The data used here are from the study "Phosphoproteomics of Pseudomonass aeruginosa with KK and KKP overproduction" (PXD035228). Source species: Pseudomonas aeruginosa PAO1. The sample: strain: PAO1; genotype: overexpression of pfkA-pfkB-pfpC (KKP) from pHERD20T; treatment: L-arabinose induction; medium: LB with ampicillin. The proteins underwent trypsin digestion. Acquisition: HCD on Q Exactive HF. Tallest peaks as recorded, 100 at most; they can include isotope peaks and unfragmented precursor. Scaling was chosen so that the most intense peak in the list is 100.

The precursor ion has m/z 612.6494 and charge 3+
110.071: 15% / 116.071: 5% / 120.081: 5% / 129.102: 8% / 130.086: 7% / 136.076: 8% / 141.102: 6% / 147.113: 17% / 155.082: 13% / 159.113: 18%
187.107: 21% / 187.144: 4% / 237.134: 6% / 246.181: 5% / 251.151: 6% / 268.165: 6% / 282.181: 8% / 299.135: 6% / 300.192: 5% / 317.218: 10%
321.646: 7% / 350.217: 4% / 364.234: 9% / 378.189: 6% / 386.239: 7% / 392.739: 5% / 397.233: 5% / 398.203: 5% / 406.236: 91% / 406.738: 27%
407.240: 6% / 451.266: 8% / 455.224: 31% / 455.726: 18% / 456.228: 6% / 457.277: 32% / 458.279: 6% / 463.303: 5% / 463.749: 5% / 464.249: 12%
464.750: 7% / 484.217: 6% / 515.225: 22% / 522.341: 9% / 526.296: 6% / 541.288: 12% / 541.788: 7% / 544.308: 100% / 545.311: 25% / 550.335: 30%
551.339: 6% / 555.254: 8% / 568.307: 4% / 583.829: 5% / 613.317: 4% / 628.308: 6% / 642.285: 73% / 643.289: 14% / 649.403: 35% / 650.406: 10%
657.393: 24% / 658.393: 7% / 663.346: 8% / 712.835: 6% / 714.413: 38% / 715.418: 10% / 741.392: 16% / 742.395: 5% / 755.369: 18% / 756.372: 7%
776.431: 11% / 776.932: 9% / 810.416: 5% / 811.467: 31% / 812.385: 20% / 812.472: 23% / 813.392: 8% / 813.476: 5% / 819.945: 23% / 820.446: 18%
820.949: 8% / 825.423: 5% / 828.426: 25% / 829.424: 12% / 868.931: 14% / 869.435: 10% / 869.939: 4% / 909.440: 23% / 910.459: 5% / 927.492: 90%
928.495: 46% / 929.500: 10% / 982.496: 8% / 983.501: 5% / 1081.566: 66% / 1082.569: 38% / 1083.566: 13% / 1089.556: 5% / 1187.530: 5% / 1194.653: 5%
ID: VSLLHVYDPGLSAS[Phospho]AVK
Confidence: near certain, 99%
Modifications: phosphorylation on S14 | Formula: C80H131N20O27P | Theoretical neutral mass: 1834.9230 Da | Bond coverage: 14 of 16 | Neutral mass: 1834.926 Da
Interpreted peaks:
y1: 147.113
y2: 246.181
y3: 317.218
y3(2+): 159.113
y4: 484.217
y5: 555.254
y6: 642.285
y6(2+): 321.646
y7: 755.369
y7(2+): 378.189
y8: 812.385
y9: 909.440
y9(2+): 455.224
y11: 1187.530
y15(2+): 825.423
y16(2+): 868.931
b2: 187.107
b3: 300.192
b5: 550.335
b6: 649.403
b8: 927.492
b8(2+): 464.249
b10: 1081.566
b10(2+): 541.288
b11: 1194.653
y1-18: 129.102
y1-17: 130.086
y4-98: 386.239
y5-98: 457.277
y6-98: 544.308
y7-98: 657.393
y8-98: 714.413
y9-98: 811.467
y9-98(2+): 406.236
y10-98(2+): 463.749
y11-98: 1089.556
y13-98(2+): 663.346
y15-98(2+): 776.431
y16-98(2+): 819.945
b3-18: 282.181
a5: 522.341
int PG: 155.082
int HV: 237.134
int LH: 251.151
int PGL: 268.165
int LHV: 350.217
int LLH: 364.234
int SLLH: 451.266
int LLHV: 463.303
int HVYD: 515.225
immonium H: 110.071
immonium Y: 136.076
y9-98(2+) M+1: 406.738
y9-98(2+) M+2: 407.240
y9(2+) M+1: 455.726
y9(2+) M+2: 456.228
y5-98 M+1: 458.279
b8(2+) M+1: 464.750
b10(2+) M+1: 541.788
y6-98 M+1: 545.311
b5 M+1: 551.339
y6 M+1: 643.289
b6 M+1: 650.406
y7-98 M+1: 658.393
y8-98 M+1: 715.418
y7 M+1: 756.372
y15-98(2+) M+1: 776.932
y9-98 M+1: 812.472
y8 M+1: 813.392
y9-98 M+2: 813.476
y16-98(2+) M+1: 820.446
y16-98(2+) M+2: 820.949
y16(2+) M+1: 869.435
y16(2+) M+2: 869.939
b8 M+1: 928.495
b8 M+2: 929.500
b10 M+1: 1082.569
b10 M+2: 1083.566